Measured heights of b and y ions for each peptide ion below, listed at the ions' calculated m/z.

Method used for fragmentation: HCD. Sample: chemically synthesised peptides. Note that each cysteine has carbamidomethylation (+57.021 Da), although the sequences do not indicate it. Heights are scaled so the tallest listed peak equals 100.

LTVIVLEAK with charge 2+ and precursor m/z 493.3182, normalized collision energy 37
MZ 147.113 INT 25 = y(1)
MZ 215.139 INT 71 = b(2)
MZ 218.150 INT 100 = y(2)
MZ 314.207 INT 34 = b(3)
MZ 336.718 INT 1 = y(6)++
MZ 347.193 INT 51 = y(3)
MZ 427.292 INT 8 = b(4)
MZ 460.277 INT 79 = y(4)
MZ 559.345 INT 82 = y(5)
MZ 672.429 INT 61 = y(6)
MZ 771.497 INT 35 = y(7)
MZ 872.545 INT 15 = y(8)

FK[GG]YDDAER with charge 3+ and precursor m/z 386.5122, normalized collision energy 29
MZ 152.584 INT 1 = y(2)++
MZ 175.119 INT 54 = y(1)
MZ 188.103 INT 3 = y(3)++
MZ 304.162 INT 74 = y(2)
MZ 375.199 INT 100 = y(3)
MZ 384.662 INT 2 = y(6)++
MZ 390.214 INT 11 = b(2)
MZ 490.226 INT 88 = y(4)
MZ 505.731 INT 2 = y(7)++
MZ 553.277 INT 8 = b(3)
MZ 605.253 INT 80 = y(5)
MZ 668.304 INT 3 = b(4)
MZ 768.316 INT 67 = y(6)
MZ 783.331 INT 5 = b(5)

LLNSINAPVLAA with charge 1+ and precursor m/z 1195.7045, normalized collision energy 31
MZ 227.175 INT 21 = b(2)
MZ 274.176 INT 24 = y(3)
MZ 341.218 INT 30 = b(3)
MZ 428.250 INT 37 = b(4)
MZ 470.297 INT 96 = y(5)
MZ 541.334 INT 31 = y(6)
MZ 655.377 INT 22 = y(7)
MZ 726.414 INT 100 = b(7)
MZ 922.536 INT 11 = b(9)

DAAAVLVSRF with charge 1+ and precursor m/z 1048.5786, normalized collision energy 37
MZ 187.071 INT 12 = b(2)
MZ 258.108 INT 62 = b(3)
MZ 322.187 INT 4 = y(2)
MZ 329.146 INT 100 = b(4)
MZ 409.219 INT 5 = y(3)
MZ 428.214 INT 53 = b(5)
MZ 508.288 INT 3 = y(4)
MZ 541.298 INT 18 = b(6)
MZ 621.372 INT 3 = y(5)
MZ 640.366 INT 2 = b(7)
MZ 720.440 INT 1 = y(6)
MZ 791.477 INT 2 = y(7)
MZ 862.515 INT 1 = y(8)
MZ 883.500 INT 7 = b(9)
MZ 933.552 INT 30 = y(9)

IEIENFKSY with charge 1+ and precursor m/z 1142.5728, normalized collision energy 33
MZ 243.134 INT 100 = b(2)
MZ 269.113 INT 2 = y(2)
MZ 356.218 INT 22 = b(3)
MZ 397.208 INT 31 = y(3)
MZ 485.261 INT 19 = b(4)
MZ 544.277 INT 14 = y(4)
MZ 599.304 INT 13 = b(5)
MZ 658.320 INT 11 = y(5)
MZ 746.372 INT 19 = b(6)
MZ 787.362 INT 6 = y(6)
MZ 874.467 INT 3 = b(7)
MZ 900.446 INT 6 = y(7)
MZ 961.499 INT 18 = b(8)
MZ 1029.489 INT 2 = y(8)

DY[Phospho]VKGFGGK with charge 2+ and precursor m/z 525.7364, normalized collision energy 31
MZ 147.113 INT 12 = y(1)
MZ 204.134 INT 11 = y(2)
MZ 261.156 INT 24 = y(3)
MZ 346.708 INT 3 = y(7)++
MZ 359.064 INT 100 = b(2)
MZ 408.224 INT 11 = y(4)
MZ 458.132 INT 25 = b(3)
MZ 465.246 INT 78 = y(5)
MZ 468.223 INT 44 = y(8)++
MZ 586.227 INT 3 = b(4)
MZ 593.341 INT 50 = y(6)
MZ 643.249 INT 3 = b(5)
MZ 692.409 INT 44 = y(7)
MZ 790.317 INT 5 = b(6)
MZ 847.339 INT 2 = b(7)
MZ 904.360 INT 3 = b(8)
MZ 935.439 INT 1 = y(8)

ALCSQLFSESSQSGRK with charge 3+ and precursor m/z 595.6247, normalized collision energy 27
MZ 147.113 INT 8 = y(1)
MZ 185.128 INT 13 = b(2)
MZ 303.214 INT 9 = y(2)
MZ 345.159 INT 7 = b(3)
MZ 375.199 INT 2 = y(7)++
MZ 432.191 INT 1 = b(4)
MZ 447.267 INT 2 = y(4)
MZ 483.236 INT 5 = y(9)++
MZ 556.770 INT 11 = y(10)++
MZ 560.250 INT 1 = b(5)
MZ 575.326 INT 2 = y(5)
MZ 613.312 INT 10 = y(11)++
MZ 662.358 INT 2 = y(6)
MZ 677.341 INT 10 = y(12)++
MZ 720.857 INT 44 = y(13)++
MZ 749.390 INT 11 = y(7)
MZ 800.873 INT 100 = y(14)++
MZ 857.415 INT 3 = y(15)++
MZ 878.433 INT 3 = y(8)
MZ 965.465 INT 7 = y(9)
MZ 1112.533 INT 5 = y(10)
MZ 1225.617 INT 2 = y(11)

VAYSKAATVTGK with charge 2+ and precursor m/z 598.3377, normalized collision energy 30
MZ 147.113 INT 10 = y(1)
MZ 171.113 INT 29 = b(2)
MZ 204.134 INT 29 = y(2)
MZ 305.182 INT 31 = y(3)
MZ 334.176 INT 14 = b(3)
MZ 388.237 INT 10 = y(8)++
MZ 404.250 INT 6 = y(4)
MZ 421.208 INT 10 = b(4)
MZ 431.753 INT 18 = y(9)++
MZ 496.774 INT 1 = b(10)++
MZ 505.298 INT 11 = y(5)
MZ 513.285 INT 100 = y(10)++
MZ 548.803 INT 66 = y(11)++
MZ 549.303 INT 39 = b(5)
MZ 576.335 INT 22 = y(6)
MZ 620.340 INT 7 = b(6)
MZ 647.372 INT 53 = y(7)
MZ 691.377 INT 5 = b(7)
MZ 775.467 INT 22 = y(8)
MZ 792.425 INT 5 = b(8)
MZ 862.499 INT 47 = y(9)
MZ 891.493 INT 5 = b(9)
MZ 992.541 INT 4 = b(10)
MZ 1025.563 INT 29 = y(10)
MZ 1049.563 INT 2 = b(11)
MZ 1096.600 INT 5 = y(11)